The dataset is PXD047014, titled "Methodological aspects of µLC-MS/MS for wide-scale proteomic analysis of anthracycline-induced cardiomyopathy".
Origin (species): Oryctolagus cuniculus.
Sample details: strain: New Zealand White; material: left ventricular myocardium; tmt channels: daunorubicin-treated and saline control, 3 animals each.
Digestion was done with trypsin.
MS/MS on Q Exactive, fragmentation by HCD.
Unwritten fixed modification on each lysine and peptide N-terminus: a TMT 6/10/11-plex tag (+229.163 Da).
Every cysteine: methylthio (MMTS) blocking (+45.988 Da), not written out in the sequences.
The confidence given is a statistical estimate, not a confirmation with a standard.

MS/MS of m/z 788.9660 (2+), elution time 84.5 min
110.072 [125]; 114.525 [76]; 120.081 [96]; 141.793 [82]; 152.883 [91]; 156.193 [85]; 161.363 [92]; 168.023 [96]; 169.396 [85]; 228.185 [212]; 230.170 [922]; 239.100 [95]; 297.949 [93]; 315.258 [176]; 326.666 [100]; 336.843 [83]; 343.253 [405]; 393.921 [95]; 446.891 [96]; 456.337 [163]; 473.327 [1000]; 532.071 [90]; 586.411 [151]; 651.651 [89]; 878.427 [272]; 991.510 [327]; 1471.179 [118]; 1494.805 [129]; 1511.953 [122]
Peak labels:
ion	m/z
y2	473.33
y3	586.41
b1	343.25
b2	456.34
b6	878.43
b7	991.51
a1	315.26
tag ion	230.17
Proposed sequence: ILSCGELIPK (99%)
Modifications: only the fixed ones
Formula: C65[13C]8H127N13[15N]2O18S2
Share of listed intensity explained: 61%
Cleavages seen: 5 of 9
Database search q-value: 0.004
From protein: peptidylprolyl isomerase (PPIG, G1T0L0)
Organism: Oryctolagus cuniculus